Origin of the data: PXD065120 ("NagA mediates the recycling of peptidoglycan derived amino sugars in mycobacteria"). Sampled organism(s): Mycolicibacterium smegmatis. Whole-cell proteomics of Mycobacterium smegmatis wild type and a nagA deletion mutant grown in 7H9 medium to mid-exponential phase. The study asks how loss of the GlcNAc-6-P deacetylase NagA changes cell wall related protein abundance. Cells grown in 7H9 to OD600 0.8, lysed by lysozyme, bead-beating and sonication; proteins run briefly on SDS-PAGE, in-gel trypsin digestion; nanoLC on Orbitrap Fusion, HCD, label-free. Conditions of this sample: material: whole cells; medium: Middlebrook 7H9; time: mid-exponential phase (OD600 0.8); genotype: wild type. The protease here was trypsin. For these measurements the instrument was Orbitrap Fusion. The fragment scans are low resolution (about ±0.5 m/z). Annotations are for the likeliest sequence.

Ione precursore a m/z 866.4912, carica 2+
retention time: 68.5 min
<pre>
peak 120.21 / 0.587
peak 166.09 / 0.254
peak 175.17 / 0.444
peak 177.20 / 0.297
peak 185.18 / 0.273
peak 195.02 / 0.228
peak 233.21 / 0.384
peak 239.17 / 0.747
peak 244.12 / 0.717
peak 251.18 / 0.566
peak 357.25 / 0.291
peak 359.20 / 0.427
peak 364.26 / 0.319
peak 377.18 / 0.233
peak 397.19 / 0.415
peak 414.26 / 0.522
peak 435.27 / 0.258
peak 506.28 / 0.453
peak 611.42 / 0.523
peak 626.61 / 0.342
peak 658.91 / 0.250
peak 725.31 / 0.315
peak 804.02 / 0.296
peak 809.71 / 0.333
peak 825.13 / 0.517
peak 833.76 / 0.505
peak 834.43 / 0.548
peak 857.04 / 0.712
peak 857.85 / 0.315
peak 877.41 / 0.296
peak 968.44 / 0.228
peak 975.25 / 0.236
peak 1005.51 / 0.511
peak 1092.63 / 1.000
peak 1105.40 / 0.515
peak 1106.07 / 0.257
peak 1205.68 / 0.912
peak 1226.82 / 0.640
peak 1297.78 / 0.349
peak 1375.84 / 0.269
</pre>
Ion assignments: {"175.17": "y1", "233.21": "b2-18", "251.18": "b2", "364.26": "b3", "435.27": "b4", "506.28": "b5", "857.04": "p-18^2+", "1226.82": "y11", "1297.78": "y12"}
Rank 1: LHLAAPILAVSEQDVR - highly likely
Modifications: none
Elemental formula: C77H130N22O23
Calculated mass: 1730.9679 Da
Error: -0.0 ppm
Intensity explained: 24%
Backbone bonds with an ion: 5 of 15
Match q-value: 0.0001
Observed mass: 1730.968 Da
Order not shown by the fragments: L1-H2, P6-V15